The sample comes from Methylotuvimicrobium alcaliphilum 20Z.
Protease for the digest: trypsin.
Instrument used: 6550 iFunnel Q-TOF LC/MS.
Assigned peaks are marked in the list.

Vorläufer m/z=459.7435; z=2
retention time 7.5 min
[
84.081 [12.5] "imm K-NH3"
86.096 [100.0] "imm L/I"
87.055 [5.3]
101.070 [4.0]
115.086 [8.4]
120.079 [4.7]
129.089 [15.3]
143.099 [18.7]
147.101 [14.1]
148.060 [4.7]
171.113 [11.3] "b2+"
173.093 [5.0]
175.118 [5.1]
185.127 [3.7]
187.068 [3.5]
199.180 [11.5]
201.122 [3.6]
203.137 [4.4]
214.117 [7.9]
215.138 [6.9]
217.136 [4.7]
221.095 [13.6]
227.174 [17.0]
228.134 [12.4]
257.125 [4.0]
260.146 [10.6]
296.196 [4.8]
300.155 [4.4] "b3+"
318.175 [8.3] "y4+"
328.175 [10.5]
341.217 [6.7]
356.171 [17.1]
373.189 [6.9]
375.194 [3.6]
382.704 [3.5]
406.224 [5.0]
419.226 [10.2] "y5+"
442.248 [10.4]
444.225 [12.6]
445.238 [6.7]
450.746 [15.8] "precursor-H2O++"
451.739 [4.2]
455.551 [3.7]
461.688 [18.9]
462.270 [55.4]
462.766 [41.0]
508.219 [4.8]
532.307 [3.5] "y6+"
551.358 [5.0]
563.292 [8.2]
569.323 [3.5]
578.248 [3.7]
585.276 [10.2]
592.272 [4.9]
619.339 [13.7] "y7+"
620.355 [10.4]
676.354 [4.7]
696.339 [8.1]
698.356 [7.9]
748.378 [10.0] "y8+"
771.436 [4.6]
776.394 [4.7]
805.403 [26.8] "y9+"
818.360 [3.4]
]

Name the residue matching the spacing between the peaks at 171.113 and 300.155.
gap=129.042; residue=glutamate (E); residue mass=129.043

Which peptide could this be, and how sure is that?
1) LGESLTGGGK [0.90]

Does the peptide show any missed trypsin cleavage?
There are none.

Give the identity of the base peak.
m/z 86.096 is imm L/I: the immonium ion of leucine or isoleucine.

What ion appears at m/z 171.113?
m/z 171.113 is labelled b2+, which refers to the first 2 residues (LG), charge 1+.

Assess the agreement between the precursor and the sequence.
m/z calculated: 459.7482. Resulting error: -10.2 ppm.